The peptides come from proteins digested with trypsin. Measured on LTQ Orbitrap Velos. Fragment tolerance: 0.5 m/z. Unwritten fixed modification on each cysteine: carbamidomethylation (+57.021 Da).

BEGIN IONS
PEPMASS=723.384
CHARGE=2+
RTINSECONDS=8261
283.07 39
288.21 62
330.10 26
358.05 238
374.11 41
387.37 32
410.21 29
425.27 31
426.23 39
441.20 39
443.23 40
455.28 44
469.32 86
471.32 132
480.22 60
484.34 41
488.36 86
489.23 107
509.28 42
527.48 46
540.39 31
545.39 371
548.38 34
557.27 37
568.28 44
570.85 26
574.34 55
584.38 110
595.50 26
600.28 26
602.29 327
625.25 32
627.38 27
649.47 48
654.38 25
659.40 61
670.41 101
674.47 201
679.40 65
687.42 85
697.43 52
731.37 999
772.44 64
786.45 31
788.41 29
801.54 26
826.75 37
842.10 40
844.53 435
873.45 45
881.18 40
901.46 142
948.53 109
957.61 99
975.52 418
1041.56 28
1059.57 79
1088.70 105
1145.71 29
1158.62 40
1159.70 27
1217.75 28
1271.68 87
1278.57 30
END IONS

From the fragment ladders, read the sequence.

Precursor m/z 723.384 at 2+ works out to 1444.753 Da neutral mass.

The y ladder begins at 19.018 (water plus a proton) and is read from the C-terminus:
y2 288.21: +269.19 = a gap that may be L/I + R (this step gives no order)
y3 387.37: +99.16 = V
y4 488.36: +100.99 = T
y5 545.39: +57.03 = G
y6 674.47: +129.08 = E
y7 731.37: +56.90 = G
y8 844.53: +113.16 = L/I
y9 975.52: +130.99 = M
y10 1088.70: +113.18 = L/I
y11 1217.75: +129.05 = E
Between the last y ion and the whole peptide (MH+): 228.01 = a gap that may be D + L/I, or E + V, or M + P, or N + N (this step gives no order)

Stepping through the b ions from the N-terminus, beginning from a proton (1.007):
b(n) 471.32: +470.31 = a stretch of undetermined residues
b(n) 602.29: +130.97 = M
b(n) 772.44: +170.15 = a gap that may be A + V, or G + L/I (this step gives no order)
b(n) 901.46: +129.02 = E
b(n) 1059.57: +158.11 = a gap that may be A + S, or G + T (this step gives no order)
b(n) 1158.62: +99.05 = V
b(n) 1271.68: +113.06 = L/I
Subtract the last b ion from the whole peptide (MH+, less water): 156.07 = R

These steps get as far as [gap 228.01]ELMLGEGTVLR, leaving the gaps open. L is written for L/I.

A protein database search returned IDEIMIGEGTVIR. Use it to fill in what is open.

ID accounts for the 228.01 gap (calc. 228.111).
Its calculated mass is 1444.760 Da, and the precursor gives 1444.753.

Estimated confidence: 90%
Matched peaks:
288.21,y2
387.37,y3
488.36,y4
545.39,y5
674.47,y6
731.37,y7
844.53,y8
975.52,y9
1088.70,y10
1217.75,y11
471.32,b4
602.29,b5
772.44,b7
901.46,b8
1059.57,b10
1158.62,b11
1271.68,b12
957.61,y9-H2O
584.38,b5-H2O
697.43,b6-H2O
1041.56,b10-H2O
443.23,a4
574.34,a5
687.42,a6
873.45,a8
1159.70,b11 M+1